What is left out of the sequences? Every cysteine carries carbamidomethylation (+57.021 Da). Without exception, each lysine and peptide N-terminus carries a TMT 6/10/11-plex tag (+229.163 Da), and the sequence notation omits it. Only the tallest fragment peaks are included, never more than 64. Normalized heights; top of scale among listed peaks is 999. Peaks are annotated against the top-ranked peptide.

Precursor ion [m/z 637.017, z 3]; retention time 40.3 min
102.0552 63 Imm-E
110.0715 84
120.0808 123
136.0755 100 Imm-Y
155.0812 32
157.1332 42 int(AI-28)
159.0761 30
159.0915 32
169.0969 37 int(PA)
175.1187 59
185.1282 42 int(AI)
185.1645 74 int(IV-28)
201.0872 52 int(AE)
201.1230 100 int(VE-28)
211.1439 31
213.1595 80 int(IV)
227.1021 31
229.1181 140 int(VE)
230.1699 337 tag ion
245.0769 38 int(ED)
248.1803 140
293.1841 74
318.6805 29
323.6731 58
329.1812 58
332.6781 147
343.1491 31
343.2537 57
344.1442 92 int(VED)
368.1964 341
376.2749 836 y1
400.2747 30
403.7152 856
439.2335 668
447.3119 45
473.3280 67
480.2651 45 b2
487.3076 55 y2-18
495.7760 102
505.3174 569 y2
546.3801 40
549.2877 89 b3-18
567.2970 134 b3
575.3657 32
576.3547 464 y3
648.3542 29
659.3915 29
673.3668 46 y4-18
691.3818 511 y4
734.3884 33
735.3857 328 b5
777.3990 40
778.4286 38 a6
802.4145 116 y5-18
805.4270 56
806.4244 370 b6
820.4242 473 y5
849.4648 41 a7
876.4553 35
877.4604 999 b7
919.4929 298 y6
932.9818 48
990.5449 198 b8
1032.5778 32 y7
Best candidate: SYSPAAAIVEDAEK
Confidence: 99%
Modified residues: only the fixed ones
Cleavages seen: 11 of 13
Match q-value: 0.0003
Species: Oceanidesulfovibrio marinus
Precursor neutral mass: 1908.029 Da
Order not shown by the fragments: S1-Y2, P4-A5

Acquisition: The sample under study is from Oceanidesulfovibrio marinus. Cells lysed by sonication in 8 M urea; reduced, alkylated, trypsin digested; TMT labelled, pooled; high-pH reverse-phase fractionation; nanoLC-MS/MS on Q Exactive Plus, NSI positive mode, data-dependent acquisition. Sample details: run type: fraction series; strain: CS1; material: cells. Digest: trypsin. Mass spectrometer: Q Exactive Plus. Fragmentation method: HCD.